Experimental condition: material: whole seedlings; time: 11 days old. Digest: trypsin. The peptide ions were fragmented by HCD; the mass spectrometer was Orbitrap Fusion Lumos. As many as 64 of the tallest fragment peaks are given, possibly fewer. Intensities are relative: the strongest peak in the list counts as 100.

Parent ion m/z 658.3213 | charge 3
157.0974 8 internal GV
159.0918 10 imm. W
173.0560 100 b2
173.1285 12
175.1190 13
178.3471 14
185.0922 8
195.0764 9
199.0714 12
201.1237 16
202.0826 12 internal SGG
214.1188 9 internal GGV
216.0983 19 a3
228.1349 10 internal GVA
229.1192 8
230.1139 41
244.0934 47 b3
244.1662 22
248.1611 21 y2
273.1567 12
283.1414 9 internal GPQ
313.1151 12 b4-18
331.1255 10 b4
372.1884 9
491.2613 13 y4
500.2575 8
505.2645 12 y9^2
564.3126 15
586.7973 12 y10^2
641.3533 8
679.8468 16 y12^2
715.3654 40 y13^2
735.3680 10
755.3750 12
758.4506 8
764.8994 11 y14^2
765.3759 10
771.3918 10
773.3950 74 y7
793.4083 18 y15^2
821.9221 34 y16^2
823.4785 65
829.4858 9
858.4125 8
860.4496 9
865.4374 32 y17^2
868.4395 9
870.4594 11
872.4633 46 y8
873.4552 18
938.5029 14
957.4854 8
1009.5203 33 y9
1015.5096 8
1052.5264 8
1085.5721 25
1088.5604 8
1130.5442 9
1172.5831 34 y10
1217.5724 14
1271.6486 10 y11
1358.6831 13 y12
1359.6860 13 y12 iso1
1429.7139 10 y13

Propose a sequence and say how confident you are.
{"DGASGGVASVYHVGPQGWTK": "99%"}